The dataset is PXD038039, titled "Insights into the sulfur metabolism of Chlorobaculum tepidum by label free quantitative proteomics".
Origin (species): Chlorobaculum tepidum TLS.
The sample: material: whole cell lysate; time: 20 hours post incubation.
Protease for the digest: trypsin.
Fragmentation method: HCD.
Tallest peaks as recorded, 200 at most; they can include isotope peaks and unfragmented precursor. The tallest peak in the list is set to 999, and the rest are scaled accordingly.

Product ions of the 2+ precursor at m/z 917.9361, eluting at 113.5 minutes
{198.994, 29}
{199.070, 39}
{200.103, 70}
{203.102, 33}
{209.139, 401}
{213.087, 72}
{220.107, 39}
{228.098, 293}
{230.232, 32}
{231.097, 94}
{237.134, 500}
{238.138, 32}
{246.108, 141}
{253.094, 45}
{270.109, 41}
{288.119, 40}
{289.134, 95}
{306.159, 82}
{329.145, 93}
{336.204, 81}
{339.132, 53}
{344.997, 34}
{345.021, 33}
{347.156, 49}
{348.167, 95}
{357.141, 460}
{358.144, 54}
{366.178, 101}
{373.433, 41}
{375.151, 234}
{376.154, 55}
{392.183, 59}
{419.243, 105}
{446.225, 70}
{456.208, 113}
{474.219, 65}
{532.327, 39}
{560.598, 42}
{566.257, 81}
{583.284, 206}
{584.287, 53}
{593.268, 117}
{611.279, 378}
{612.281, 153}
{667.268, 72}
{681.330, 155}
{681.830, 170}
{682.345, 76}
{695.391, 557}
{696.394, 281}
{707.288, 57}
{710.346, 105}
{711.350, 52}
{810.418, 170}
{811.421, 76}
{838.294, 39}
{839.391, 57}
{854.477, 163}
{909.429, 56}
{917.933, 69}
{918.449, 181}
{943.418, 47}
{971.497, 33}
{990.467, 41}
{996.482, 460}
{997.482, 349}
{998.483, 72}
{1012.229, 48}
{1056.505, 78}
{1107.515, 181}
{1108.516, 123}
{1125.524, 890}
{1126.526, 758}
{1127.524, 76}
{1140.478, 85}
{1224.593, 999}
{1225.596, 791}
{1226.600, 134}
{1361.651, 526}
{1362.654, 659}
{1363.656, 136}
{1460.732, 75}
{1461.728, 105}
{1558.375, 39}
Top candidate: SGTEVHVEGEDYLIMR (0.99)
Elemental formula: C78H123N21O28S; Mass error: +0.5 ppm; Share of listed intensity explained: 89%; Bond coverage: 11 of 15; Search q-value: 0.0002; Protein: Co-chaperonin GroES (groES, Q8KF03); Residues: 71-86; Measured neutral mass: 1833.858 Da; Specificity: one end was not made by the enzyme; Order not fixed by the main ion series: S1-T3, G9-E10, M15-R16
Identified fragments:
m/z 1224.593: y10
m/z 1125.524: y9
m/z 1225.596: y10 13C
m/z 1126.526: y9 13C
m/z 1362.654: y11 13C
m/z 695.391: y5
m/z 1361.651: y11
m/z 237.134: int. VH
m/z 996.482: y8
m/z 357.141: b4-H2O
m/z 209.139: int. VH-CO
m/z 611.279: b6
m/z 997.482: y8 13C
m/z 228.098: b3-H2O
m/z 696.394: y5 13C
m/z 375.151: b4
m/z 583.284: a6
m/z 1107.515: y9-H2O
m/z 681.830: y11^2+ 13C
m/z 810.418: y6
m/z 681.330: y11^2+
m/z 612.281: b6 13C
m/z 246.108: b3
m/z 1363.656: y11 13C2
m/z 1226.600: y10 13C2
m/z 1108.516: y9-H2O 13C
m/z 593.268: b6-H2O
m/z 456.208: b5-H2O
m/z 710.346: b7
m/z 1461.728: y12 13C
m/z 419.243: y3
m/z 366.178: int. EVH
m/z 289.134: y2-NH3
m/z 348.167: int. EVH-H2O
m/z 231.097: int. TE
m/z 1140.478: b11
m/z 306.159: y2
m/z 336.204: int. VHV
m/z 1127.524: y9 13C2
m/z 811.421: y6 13C
m/z 1460.732: y12
m/z 213.087: int. TE-H2O
m/z 998.483: y8 13C2
m/z 446.225: a5
m/z 917.933: parent^2+
m/z 474.219: b5
m/z 392.183: int. DYL
m/z 839.391: b8
m/z 909.429: parent-NH3^2+
m/z 376.154: b4 13C
m/z 358.144: b4-H2O 13C
m/z 584.287: a6 13C
m/z 711.350: b7 13C
m/z 347.156: a4
m/z 270.109: int. GTE-H2O
m/z 288.119: int. GTE
m/z 532.327: y4
m/z 203.102: int. TE-CO
m/z 238.138: int. VH 13C